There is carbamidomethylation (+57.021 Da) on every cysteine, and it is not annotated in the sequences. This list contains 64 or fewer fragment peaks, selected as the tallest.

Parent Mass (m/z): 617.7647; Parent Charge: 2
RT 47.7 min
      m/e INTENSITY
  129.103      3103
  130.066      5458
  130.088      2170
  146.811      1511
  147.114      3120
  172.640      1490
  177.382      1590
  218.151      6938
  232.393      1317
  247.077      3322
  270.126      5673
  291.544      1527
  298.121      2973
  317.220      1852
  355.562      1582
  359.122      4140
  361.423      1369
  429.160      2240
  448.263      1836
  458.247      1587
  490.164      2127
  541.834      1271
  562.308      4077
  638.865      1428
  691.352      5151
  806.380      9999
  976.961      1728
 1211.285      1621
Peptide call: (-17.03)-QWMDENMVAK, 0.99
Modifications: cyclisation to pyroglutamate on the N-terminus; Chemical formula: C53H79N13O17S2; Theoretical neutral mass: 1233.5158 Da; Error: -0.8 ppm; Bond coverage: 8 of 9; Protein match: Eukaryotic translation initiation factor 4 gamma 3 isoform X1 (LOC113495640, A0A7E5VPR5); Location: 1623-1632; Neutral mass: 1233.515 Da; Order not shown by the fragments: Q1-W2
Identified fragments: 129.10 [y1-H2O]; 130.09 [y1-NH3]; 147.11 [y1]; 218.15 [y2]; 247.08 [internal MD]; 270.13 [a2]; 298.12 [b2]; 317.22 [y3]; 359.12 [internal DEN]; 429.16 [b3]; 448.26 [y4]; 490.16 [internal MDEN]; 562.31 [y5]; 691.35 [y6]; 806.38 [y7]

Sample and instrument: The sample analysed here came from Trichoplusia ni. The sample: strain: High Five cells; material: purified recombinant human UBR4/KCMF1/CALM1 complex with copurified insect proteins; extract: HisTrap affinity and size-exclusion purification. Protease used: trypsin. Fragmentation by HCD; spectra measured on Orbitrap Exploris 480.